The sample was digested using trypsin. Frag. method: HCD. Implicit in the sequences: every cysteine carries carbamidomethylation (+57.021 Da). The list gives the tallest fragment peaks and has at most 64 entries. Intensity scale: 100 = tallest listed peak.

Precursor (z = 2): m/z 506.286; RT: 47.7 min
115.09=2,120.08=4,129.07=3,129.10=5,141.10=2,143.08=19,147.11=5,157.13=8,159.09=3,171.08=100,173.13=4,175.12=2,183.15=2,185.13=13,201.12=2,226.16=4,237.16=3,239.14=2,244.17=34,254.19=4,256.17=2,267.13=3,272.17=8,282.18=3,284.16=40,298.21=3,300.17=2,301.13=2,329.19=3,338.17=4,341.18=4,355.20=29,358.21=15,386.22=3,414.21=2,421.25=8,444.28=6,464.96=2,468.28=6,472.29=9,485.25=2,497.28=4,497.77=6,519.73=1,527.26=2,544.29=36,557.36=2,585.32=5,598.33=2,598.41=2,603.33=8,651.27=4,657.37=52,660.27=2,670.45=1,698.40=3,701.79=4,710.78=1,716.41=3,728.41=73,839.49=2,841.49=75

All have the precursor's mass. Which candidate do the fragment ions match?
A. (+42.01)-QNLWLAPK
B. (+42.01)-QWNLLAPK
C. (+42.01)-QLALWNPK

Select C ((+42.01)-QLALWNPK).

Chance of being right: 99%
Peak annotations:
| m/z | ion |
|---|---|
| 129.10 | y1-H2O |
| 143.08 | a1 |
| 147.11 | y1 |
| 157.13 | internal LA-CO |
| 159.09 | W immonium |
| 171.08 | b1 |
| 185.13 | internal LA |
| 226.16 | y2-H2O |
| 244.17 | y2 |
| 256.17 | a2 |
| 267.13 | b2-NH3 |
| 284.16 | b2 |
| 298.21 | internal LAL |
| 300.17 | internal LW |
| 301.13 | internal WN |
| 329.19 | y5++ |
| 338.17 | b3-NH3 |
| 341.18 | y3-NH3 |
| 355.20 | b3 |
| 358.21 | y3 |
| 414.21 | internal LWN |
| 421.25 | y7++ |
| 468.28 | b4 |
| 485.25 | internal ALWN |
| 497.28 | precursor-H2O++ |
| 497.77 | precursor-NH3++ |
| 527.26 | y4-NH3 |
| 544.29 | y4 |
| 657.37 | y5 |
| 728.41 | y6 |
| 841.49 | y7 |